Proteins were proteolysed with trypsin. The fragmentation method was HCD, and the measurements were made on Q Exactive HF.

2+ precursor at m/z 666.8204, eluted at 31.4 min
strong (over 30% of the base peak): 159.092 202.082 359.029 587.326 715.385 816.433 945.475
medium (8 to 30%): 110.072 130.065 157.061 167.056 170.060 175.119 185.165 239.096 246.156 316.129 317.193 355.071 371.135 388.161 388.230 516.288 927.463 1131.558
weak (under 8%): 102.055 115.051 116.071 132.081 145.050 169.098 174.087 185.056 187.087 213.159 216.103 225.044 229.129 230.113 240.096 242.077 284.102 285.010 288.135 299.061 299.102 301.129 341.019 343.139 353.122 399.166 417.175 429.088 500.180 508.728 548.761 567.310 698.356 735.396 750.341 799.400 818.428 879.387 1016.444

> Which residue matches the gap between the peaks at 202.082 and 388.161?
Here the gap is 186.079, a match for tryptophan (W) with its residue mass of 186.079.

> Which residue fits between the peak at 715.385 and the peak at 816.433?
Spacing 101.048 -> threonine (T), residue mass 101.048.

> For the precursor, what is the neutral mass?
From (m/z − 1.00728) × 2 we get 1331.626 Da.

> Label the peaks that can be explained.
immonium E 102.055
immonium W 159.092
a2+ 174.087
y1+ 175.119
b2-NH3+ 185.056
b2+ 202.082
y2-NH3+ 229.129
int(TQ) 230.113
y2+ 246.156
int(WE-CO) 288.135
int(NW) 301.129
int(WE) 316.129
y3+ 317.193
b3-NH3+ 371.135
b3+ 388.161
y4+ 388.230
int(WET-H2O) 399.166
int(WET) 417.175
b4-NH3+ 500.180
y5+ 516.288
y6+ 587.326
y7-NH3+ 698.356
y7+ 715.385
y8-NH3+ 799.400
y8+ 816.433
y9-H2O+ 927.463
y9+ 945.475
b9+ 1016.444
y10+ 1131.558

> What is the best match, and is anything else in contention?
SNWETQAQAAAR
Match confidence: secure